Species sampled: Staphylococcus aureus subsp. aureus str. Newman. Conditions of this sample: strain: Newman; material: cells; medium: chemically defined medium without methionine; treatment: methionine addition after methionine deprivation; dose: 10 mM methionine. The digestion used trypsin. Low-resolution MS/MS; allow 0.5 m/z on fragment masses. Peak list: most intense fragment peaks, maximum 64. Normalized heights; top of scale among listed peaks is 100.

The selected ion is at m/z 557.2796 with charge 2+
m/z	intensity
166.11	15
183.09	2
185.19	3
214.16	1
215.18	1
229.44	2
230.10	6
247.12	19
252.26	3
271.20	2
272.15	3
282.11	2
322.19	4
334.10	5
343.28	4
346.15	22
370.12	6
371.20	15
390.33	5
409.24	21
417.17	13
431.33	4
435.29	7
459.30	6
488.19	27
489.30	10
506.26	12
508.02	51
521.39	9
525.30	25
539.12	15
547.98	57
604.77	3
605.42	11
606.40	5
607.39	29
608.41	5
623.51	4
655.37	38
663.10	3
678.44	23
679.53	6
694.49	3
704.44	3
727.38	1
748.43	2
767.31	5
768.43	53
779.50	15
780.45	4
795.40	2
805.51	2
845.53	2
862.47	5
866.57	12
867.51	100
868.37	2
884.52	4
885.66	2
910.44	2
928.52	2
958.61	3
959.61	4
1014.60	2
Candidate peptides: {"VM[Oxidation]VIC[Carbamidomethyl]ENPK[Label:13C(6)15N(2)]": 0.99}
Modifications: oxidation on M2, carbamidomethylation on C5 and a heavy SILAC label on K9; Formula: C40[13C]6H80N10[15N]2O15S2; Calculated mass: 1112.5450 Da; Mass error: -0.3 ppm; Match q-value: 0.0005; From protein: Large ribosomal subunit protein bL36 (rpmJ, A6QJ69); Organism: Staphylococcus aureus; Precursor neutral mass: 1112.545 Da
Peak identities: 247.12 -> b2; 252.26 -> y2; 346.15 -> b3; 431.33 -> a4; 459.30 -> b4; 508.02 -> y8++; 547.98 -> prec-H2O++; 655.37 -> y5; 748.43 -> b6; 768.43 -> y6; 862.47 -> b7; 867.51 -> y7; 868.37 -> y7 isotope; 959.61 -> b8